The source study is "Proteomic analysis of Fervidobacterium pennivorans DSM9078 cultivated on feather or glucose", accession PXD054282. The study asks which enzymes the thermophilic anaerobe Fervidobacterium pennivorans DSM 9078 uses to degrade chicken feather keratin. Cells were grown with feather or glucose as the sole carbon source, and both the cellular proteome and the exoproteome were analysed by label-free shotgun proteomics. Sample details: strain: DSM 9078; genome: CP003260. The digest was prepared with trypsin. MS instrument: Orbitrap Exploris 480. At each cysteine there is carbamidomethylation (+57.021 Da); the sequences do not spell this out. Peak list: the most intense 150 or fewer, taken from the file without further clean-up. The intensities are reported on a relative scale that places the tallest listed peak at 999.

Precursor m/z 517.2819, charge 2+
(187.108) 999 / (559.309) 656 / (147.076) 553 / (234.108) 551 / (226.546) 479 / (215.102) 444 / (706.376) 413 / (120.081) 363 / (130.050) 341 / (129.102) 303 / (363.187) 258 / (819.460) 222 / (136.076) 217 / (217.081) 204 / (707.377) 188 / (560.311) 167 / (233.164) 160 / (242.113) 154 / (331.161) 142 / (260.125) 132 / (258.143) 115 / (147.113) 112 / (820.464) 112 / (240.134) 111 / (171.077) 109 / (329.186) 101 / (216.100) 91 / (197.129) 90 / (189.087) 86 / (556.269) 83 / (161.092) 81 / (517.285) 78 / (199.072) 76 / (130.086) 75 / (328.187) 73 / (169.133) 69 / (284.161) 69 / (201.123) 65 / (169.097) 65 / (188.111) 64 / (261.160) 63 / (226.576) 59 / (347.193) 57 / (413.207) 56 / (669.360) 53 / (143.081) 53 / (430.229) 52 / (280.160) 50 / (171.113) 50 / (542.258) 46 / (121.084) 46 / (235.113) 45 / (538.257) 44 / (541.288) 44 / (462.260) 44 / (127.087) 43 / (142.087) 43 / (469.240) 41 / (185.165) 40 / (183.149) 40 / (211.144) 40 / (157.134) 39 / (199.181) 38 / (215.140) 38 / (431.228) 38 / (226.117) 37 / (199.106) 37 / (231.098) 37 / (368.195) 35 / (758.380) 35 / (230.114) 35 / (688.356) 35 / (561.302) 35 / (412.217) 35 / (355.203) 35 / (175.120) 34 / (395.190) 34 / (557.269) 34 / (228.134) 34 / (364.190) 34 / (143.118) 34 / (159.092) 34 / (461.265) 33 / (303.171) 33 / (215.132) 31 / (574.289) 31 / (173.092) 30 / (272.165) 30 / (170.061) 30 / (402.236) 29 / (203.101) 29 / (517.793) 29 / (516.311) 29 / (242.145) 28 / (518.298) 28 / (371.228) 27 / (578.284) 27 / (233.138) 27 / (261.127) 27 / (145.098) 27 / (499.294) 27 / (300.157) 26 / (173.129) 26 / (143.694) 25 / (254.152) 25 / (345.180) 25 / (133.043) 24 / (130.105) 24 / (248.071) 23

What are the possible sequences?
1. DVIFPVSEK, very high

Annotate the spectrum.
y1 +K 147.113, y3 +SE 363.187, y4 +V 462.260, y5 +P 559.309, y5(2+) 280.160, y6 +F 706.376, y7 +I 819.460, b2 +DV 215.102, b3 +I 328.187, y1-H2O 129.102, y1-NH3 130.086, y2-H2O 258.143, y3-H2O 345.180, a2 187.108, parent(2+) 517.285, internal PVS 284.161, internal FPVS 431.228, F immonium 120.081, F immonium 13C 121.084, y1-H2O 13C 130.105, a2 13C 188.111, y3 13C 364.190, y5 13C 560.311, y6 13C 707.377, y7 13C 820.464

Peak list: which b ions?
b2 and b3.

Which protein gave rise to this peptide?
ABC-type sugar transport system, periplasmic component (Ferpe_0452, H9UAP9), residues 403 to 411.